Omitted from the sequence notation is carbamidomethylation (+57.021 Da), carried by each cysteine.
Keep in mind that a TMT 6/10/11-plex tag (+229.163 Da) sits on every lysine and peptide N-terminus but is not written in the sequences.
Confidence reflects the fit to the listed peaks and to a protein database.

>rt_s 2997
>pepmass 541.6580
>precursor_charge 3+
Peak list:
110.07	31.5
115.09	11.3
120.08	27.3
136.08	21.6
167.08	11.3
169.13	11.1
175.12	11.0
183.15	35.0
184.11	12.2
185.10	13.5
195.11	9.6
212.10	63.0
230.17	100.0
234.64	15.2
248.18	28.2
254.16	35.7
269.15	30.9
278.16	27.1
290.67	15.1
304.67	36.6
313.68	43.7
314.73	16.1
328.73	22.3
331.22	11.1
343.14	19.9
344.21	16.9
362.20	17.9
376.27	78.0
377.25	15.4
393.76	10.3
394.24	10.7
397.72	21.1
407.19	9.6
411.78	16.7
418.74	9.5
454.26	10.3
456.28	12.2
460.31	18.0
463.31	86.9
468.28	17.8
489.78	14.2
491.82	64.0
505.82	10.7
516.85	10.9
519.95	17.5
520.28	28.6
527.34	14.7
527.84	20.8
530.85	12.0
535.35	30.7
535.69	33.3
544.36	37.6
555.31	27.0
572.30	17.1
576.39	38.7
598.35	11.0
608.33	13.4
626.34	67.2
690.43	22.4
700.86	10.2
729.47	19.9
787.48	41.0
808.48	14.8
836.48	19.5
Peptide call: THSAPLPNISK (99%)
Mods: only the fixed ones
Bond coverage: 10 of 10
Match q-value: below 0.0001
Organism: Mus musculus
Neutral mass: 1621.952 Da
Order not fixed by the main ion series: none
Labelled peaks: 230.17 -> cleaved tag, 463.31 -> y2, 376.27 -> y1, 626.34 -> b4, 212.10 -> int PN, 313.68 -> b4^2, 787.48 -> y5, 576.39 -> y3, 304.67 -> b4-18^2, 110.07 -> immonium H, 269.15 -> b3-18^2, 278.16 -> b3^2, 555.31 -> b3, 690.43 -> y4, 836.48 -> b6, 362.20 -> b5^2, 468.28 -> b2, 234.64 -> b2^2, 808.48 -> a6, 608.33 -> b4-18, 184.11 -> int PN-28, 331.22 -> b1, 598.35 -> a4, 394.24 -> y5^2, 418.74 -> b6^2

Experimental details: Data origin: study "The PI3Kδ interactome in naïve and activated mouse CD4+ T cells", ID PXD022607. Taxon: Mus musculus. Recorded for this sample: material: CD4+ T cell blasts; extract: streptavidin affinity purification; mixed: p110δ-AviTag vs control pull-down, unstimulated vs TCR-stimulated. Cleavage enzyme: trypsin. Spectra from Q Exactive Plus, fragmentation method HCD.